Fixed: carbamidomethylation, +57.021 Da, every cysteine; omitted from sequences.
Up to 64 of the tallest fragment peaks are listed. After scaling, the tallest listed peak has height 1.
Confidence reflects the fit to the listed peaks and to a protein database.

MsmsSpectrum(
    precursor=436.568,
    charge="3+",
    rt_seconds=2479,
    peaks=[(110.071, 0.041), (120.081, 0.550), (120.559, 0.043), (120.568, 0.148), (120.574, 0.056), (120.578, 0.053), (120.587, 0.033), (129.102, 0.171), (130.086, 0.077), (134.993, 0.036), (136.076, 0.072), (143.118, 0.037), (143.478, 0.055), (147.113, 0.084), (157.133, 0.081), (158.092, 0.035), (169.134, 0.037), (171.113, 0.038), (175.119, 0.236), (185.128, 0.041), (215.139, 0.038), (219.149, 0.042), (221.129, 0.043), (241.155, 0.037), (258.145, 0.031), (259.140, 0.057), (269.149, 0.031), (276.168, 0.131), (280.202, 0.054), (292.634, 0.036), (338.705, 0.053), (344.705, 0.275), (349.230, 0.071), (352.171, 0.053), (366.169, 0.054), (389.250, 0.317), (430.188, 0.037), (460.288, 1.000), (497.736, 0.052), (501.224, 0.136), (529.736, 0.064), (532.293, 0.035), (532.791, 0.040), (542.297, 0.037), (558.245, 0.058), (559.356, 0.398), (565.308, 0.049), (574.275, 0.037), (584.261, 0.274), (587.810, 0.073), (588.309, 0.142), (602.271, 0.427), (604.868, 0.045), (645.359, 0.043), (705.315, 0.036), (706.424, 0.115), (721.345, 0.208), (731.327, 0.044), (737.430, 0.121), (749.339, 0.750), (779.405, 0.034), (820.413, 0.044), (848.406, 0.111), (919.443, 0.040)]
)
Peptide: (+42.01)-RCAATFVALTR
ID confidence: likely, 80%
Peak annotations:
460.288	y4
749.339	b6
120.081	imm F
602.271	b5
559.356	y5
389.250	y3
584.261	b5-H2O
175.119	y1
721.345	a6
501.224	b4
276.168	y2
706.424	y6
848.406	b7
157.133	AL-CO internal
259.140	y2-NH3
366.169	b6-H2O^2
731.327	b6-H2O
820.413	a7
185.128	AL internal
919.443	b8
215.139	LT internal
171.113	VA internal
574.275	a5
143.118	VA-CO internal
430.188	b3
292.634	b5-H2O^2
158.092	y1-NH3

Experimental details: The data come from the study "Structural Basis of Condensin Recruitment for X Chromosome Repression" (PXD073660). The sample was obtained from Caenorhabditis elegans. Experimental condition: treatment: BS3 cross-linking; dose: 0.5 mM BS3; extract: in-gel trypsin digest of cross-linked bands. The protease used was trypsin. These spectra were measured on Orbitrap Ascend.